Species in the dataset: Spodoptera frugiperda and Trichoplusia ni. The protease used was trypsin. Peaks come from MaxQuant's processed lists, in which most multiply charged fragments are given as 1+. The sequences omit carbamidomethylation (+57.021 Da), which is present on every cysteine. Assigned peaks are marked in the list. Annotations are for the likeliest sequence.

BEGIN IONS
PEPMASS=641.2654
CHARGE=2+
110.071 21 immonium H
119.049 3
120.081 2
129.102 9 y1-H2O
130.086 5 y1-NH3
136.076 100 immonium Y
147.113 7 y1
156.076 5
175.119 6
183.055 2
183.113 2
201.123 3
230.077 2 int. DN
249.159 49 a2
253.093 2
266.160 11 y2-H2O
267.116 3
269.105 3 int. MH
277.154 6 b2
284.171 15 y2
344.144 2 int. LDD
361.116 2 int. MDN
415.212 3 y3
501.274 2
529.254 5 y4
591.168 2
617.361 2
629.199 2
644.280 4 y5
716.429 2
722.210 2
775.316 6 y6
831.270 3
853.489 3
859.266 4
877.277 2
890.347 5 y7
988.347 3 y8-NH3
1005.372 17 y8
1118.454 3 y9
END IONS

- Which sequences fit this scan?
  YLDDMDNMHK (very strong)

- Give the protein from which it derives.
  peptidyl-tRNA hydrolase (LOC118281607, A0A9R0DK39, Spodoptera frugiperda), residues 51 to 60 (shared; other genes: 1).